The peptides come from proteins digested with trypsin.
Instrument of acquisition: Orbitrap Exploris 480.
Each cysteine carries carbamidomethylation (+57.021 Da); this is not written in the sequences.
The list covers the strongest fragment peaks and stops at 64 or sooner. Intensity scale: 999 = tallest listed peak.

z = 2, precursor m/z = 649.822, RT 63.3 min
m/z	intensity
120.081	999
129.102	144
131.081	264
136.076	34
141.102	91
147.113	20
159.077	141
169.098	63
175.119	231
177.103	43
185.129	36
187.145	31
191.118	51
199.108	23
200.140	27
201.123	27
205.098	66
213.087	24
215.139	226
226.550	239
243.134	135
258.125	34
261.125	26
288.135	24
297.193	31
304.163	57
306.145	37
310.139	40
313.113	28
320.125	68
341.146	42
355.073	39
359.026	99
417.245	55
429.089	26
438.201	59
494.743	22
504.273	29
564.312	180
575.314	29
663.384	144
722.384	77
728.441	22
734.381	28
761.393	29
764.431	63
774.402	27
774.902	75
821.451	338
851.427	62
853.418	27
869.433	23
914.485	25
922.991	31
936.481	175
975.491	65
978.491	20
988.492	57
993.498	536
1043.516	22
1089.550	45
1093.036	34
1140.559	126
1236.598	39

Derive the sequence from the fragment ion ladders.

Neutral mass 1297.629 Da (precursor m/z 649.822, 2+).

For the y series, read from the C-terminus and start from water plus a proton (19.018):
y1 175.119: +156.101 = R
y2 304.163: +129.044 = E
y3 417.245: +113.082 = L/I
y4 564.312: +147.067 = F
y5 663.384: +99.072 = V
y6 764.431: +101.047 = T
y7 821.451: +57.020 = G
y8 936.481: +115.030 = D
y9 993.498: +57.017 = G
y10 1140.559: +147.061 = F
Step from the final y ion to the whole peptide (MH+): 158.08 = a gap, perhaps A + S, or G + T

The b ladder begins at 1.007 (a proton) and is read from the N-terminus:
b2 159.077: +158.070 = a gap, perhaps A + S, or G + T
b3 306.145: +147.068 = F

That gives {158.070}FGDGTVFLER; these steps do not settle the rest. L = Leu or Ile.

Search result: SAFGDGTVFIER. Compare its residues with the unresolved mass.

The gap of 158.070 is SA, calculated 158.069.
The peptide's calculated mass is 1297.630 Da.

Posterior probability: 0.99
Assignments: 120.081 imm. F; 131.081 a2; 159.077 b2; 175.119 y1; 177.103 internal FG-CO; 201.123 internal TV; 205.098 internal FG; 215.139 internal IE-CO; 243.134 internal IE; 288.135 b3-H2O; 304.163 y2; 306.145 b3; 320.125 internal FGD; 417.245 y3; 564.312 y4; 663.384 y5; 764.431 y6; 821.451 y7; 936.481 y8; 975.491 y9-H2O; 993.498 y9; 1140.559 y10